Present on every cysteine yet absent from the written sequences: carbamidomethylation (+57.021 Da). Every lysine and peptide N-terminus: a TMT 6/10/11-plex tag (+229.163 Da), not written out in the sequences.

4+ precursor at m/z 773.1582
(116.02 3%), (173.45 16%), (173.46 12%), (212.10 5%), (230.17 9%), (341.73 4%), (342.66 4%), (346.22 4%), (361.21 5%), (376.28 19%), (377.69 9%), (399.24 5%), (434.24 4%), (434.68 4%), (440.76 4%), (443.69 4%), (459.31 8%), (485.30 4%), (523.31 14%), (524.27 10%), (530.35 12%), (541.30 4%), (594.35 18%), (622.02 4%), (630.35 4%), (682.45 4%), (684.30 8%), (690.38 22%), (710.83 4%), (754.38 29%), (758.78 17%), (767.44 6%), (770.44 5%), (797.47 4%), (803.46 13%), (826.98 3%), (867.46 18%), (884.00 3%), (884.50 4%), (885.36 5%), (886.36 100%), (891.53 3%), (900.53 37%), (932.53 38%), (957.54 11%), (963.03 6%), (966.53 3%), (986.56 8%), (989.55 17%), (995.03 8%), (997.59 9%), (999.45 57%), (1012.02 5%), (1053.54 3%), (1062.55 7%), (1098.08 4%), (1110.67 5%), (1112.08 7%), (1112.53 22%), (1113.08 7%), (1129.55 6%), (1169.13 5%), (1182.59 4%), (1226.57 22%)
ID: MYCSDLLNPNLKDTVICAM[Oxidation]K
ID confidence: firm
Protein: Sperm acrosome membrane-associated protein 3 (SPACA3, Q8IXA5); Residues: 164-183
Fragment assignments: b5 = 886.36, b6 = 999.45, y12²⁺ = 932.53, y12-CH4SO²⁺ = 900.53, y4 = 754.38, y4-CH4SO = 690.38, b7 = 1112.53, b8 = 1226.57, y1 = 376.28, y5 = 867.46, y3 = 594.35, y13²⁺ = 989.55, y2 = 523.31, y5-CH4SO = 803.46, y3-CH4SO = 530.35, y13-CH4SO²⁺ = 957.54, b2 = 524.27, y4²⁺ = 377.69, intact tag = 230.17, y2-CH4SO = 459.31, b3 = 684.30, b14²⁺ = 1062.55, b15²⁺ = 1112.08, b1 = 361.21, internal NP = 212.10, y9²⁺ = 770.44, b13²⁺ = 1012.02, internal PNLKD = 797.47, y11²⁺ isotope = 884.50, y12³⁺ = 622.02, internal PNLK = 682.45, y5²⁺ = 434.24, y6 = 966.53, b14-H2O²⁺ = 1053.54, y10²⁺ = 826.98, y11²⁺ = 884.00

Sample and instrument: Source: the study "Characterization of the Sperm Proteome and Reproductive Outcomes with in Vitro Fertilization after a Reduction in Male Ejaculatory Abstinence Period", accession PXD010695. This one is from Homo sapiens. The sample: material: sperm from semen; clinical group: normal. Enzymatic digestion was performed using trypsin. The instrument was Orbitrap Fusion, and the fragmentation method was HCD.